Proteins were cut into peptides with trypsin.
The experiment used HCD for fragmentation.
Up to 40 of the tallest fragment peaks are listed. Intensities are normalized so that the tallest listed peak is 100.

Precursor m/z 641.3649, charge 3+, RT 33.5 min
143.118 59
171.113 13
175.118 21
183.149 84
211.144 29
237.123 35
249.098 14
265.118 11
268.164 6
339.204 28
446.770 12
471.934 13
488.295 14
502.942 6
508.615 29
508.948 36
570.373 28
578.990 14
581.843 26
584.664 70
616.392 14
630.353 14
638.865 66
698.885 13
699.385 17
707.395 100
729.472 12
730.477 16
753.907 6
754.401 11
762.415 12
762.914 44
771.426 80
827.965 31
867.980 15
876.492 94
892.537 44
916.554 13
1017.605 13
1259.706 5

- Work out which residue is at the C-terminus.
  R, that is, arginine.

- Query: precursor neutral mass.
  M = (m/z − 1.00728) × 3 = 1921.073 Da.

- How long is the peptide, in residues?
  17 residues long.

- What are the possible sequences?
  AVPIQHNNRPPQPLKGR (prob. 99%)

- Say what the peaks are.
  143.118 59 a2
171.113 13 b2
175.118 21 y1
183.149 84 int(PI-CO)
211.144 29 int(PI)
237.123 35 ?
249.098 14 ?
265.118 11 ?
268.164 6 b3
339.204 28 int(PIQ)
446.770 12 y8^2+
471.934 13 ?
488.295 14 ?
502.942 6 ?
508.615 29 ?
508.948 36 ?
570.373 28 y5
578.990 14 ?
581.843 26 y10^2+
584.664 70 y15^3+
616.392 14 ?
630.353 14 y11-NH3^2+
638.865 66 y11^2+
698.885 13 y12-NH3^2+
699.385 17 y12-NH3^2+ 13C
707.395 100 y12^2+
729.472 12 ?
730.477 16 ?
753.907 6 ?
754.401 11 ?
762.415 12 ?
762.914 44 y13-NH3^2+
771.426 80 y13^2+
827.965 31 y14^2+
867.980 15 y15-NH3^2+
876.492 94 y15^2+
892.537 44 y8
916.554 13 ?
1017.605 13 ?
1259.706 5 y11-NH3